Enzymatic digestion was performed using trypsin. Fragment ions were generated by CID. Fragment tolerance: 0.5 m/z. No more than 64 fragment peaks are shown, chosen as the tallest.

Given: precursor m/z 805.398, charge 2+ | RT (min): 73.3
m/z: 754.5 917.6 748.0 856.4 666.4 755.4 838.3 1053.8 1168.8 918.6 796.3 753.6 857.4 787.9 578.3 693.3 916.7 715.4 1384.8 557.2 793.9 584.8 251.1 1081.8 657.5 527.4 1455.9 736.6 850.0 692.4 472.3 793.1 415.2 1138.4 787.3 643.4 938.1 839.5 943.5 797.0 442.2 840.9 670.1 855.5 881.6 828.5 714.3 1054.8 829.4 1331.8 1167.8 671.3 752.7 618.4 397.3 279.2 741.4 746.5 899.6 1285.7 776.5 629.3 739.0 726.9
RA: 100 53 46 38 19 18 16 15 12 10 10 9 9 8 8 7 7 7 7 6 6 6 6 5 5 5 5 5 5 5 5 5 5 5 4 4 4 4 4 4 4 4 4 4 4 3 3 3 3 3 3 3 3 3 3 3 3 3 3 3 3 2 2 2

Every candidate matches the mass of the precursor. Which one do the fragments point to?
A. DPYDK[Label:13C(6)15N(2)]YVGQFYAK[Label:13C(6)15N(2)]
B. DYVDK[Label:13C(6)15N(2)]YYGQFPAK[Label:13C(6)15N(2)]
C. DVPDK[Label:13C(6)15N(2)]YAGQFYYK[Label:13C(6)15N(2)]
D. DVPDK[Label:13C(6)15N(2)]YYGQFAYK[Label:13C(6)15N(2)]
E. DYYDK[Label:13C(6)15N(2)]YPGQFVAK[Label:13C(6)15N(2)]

E, sequence DYYDK[Label:13C(6)15N(2)]YPGQFVAK[Label:13C(6)15N(2)]. b and y ions matched to peaks: 4 for A, 8 for B, 4 for C, 3 for D and 22 for E.

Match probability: 99%
Fragment ions: 251.1 is a2 | 279.2 is b2 | 442.2 is b3 | 472.3 is y4 | 527.4 is y9++ | 557.2 is b4 | 657.5 is y6 | 666.4 is y11++ | 693.3 is b5 | 748.0 is y12++ | 754.5 is y7 | 755.4 is y7 isotope | 796.3 is precursor-H2O++ | 828.5 is a6 | 856.4 is b6 | 857.4 is b6 isotope | 899.6 is y8-H2O | 917.6 is y8 | 918.6 is y8 isotope | 1053.8 is y9 | 1054.8 is y9 isotope | 1168.8 is y10 | 1285.7 is b10 | 1331.8 is y11 | 1384.8 is b11 | 1455.9 is b12